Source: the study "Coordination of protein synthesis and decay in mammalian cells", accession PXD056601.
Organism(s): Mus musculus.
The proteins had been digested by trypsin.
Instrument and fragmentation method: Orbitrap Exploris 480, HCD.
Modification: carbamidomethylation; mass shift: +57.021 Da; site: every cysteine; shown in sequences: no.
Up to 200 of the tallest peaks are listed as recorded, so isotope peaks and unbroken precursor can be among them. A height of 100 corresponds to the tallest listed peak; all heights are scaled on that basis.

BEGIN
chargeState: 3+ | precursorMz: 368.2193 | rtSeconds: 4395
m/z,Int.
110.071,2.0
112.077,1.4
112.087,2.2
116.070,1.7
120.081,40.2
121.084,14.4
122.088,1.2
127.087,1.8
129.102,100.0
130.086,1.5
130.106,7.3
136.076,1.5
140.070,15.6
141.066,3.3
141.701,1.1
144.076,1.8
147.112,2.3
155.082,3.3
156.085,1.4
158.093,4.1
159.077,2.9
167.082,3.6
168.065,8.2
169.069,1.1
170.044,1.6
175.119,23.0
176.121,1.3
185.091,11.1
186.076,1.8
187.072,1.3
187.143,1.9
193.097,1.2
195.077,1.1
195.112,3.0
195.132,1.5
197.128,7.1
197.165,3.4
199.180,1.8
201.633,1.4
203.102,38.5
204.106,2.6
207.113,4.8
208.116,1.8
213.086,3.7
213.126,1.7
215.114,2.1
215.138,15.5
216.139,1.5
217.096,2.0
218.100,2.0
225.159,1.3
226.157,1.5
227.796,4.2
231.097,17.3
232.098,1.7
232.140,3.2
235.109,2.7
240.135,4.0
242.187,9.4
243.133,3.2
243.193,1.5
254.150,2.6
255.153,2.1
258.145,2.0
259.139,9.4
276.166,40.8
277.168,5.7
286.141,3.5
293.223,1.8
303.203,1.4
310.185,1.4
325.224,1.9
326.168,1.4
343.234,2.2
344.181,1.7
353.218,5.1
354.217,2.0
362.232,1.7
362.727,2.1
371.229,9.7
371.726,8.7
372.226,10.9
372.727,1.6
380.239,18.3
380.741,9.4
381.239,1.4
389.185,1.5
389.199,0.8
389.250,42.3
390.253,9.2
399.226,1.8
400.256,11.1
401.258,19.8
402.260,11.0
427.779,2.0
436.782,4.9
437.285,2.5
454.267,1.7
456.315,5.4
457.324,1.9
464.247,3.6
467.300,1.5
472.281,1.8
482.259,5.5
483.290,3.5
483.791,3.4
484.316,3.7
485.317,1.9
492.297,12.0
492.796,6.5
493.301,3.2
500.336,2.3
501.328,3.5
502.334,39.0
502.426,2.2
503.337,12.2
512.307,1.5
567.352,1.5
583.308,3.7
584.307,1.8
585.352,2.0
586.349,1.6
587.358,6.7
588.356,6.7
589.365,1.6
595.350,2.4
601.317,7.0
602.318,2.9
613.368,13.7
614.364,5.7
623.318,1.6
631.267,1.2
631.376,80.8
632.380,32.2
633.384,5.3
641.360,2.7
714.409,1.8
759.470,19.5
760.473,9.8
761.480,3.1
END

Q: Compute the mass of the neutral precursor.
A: Neutral mass = 3 × (m/z − 1.00728) = 1101.636 Da.

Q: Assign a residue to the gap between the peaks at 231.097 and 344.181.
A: That is a gap of 113.084, so it matches leucine or isoleucine (L/I) (residue mass 113.084).

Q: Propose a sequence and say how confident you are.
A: TELKELLTR
Estimated confidence: confident, 99%

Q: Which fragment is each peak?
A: y(5) = 631.376 | y(3) = 389.250 | y(2) = 276.166 | y(4) = 502.334 | a(2) = 203.102 | y(5) M+1 = 632.380 | y(1) = 175.119 | y(6) = 759.470 | y(6)²⁺ = 380.239 | b(2) = 231.097 | internal LT = 215.138 | y(5)-H2O = 613.368 | y(4) M+1 = 503.337 | y(8)-H2O²⁺ = 492.297 | y(3)-NH3 = 372.226 | y(6) M+1 = 760.473 | internal ELK = 371.229 | y(6)²⁺ M+1 = 380.741 | internal LK = 242.187 | y(2)-NH3 = 259.139 | y(3) M+1 = 390.253 | y(6)-NH3²⁺ = 371.726 | internal LT-H2O = 197.128 | b(5) = 601.317 | y(8)-H2O²⁺ M+1 = 492.796 | y(2) M+1 = 277.168 | y(5) M+2 = 633.384 | internal ELK-H2O = 353.218 | y(7)²⁺ = 436.782 | y(1)-NH3 = 158.093 | internal KE-H2O = 240.135 | b(2)-H2O = 213.086 | b(5)-H2O = 583.308 | internal LKEL = 484.316 | internal EL = 243.133 | y(8)-H2O²⁺ M+2 = 493.301 | y(6) M+2 = 761.480 | b(5) M+1 = 602.318 | a(2) M+1 = 204.106 | y(7)²⁺ M+1 = 437.285 | R-NH3 immonium = 112.087 | internal KE = 258.145 | y(7)-H2O²⁺ = 427.779 | internal LKEL M+1 = 485.317 | internal LT-CO = 187.143 | b(6) = 714.409 | b(5)-H2O M+1 = 584.307 | b(3) = 344.181 | b(4)-H2O = 454.267 | b(2) M+1 = 232.098 | internal LT M+1 = 216.139 | internal LK M+1 = 243.193 | y(6)²⁺ M+2 = 381.239 | b(3)-H2O = 326.168 | y(1) M+1 = 176.121

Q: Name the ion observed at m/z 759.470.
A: m/z: 759.470 | Ion: y(6) | Description: the last 6 residues (KELLTR), charge 1+

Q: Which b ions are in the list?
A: b2, b3, b5 and b6.

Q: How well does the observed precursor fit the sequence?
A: The m/z should be 368.2204 in theory, so the error is -3.0 ppm.

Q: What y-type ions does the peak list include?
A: y1, y2, y3, y4, y5, y6 and y7.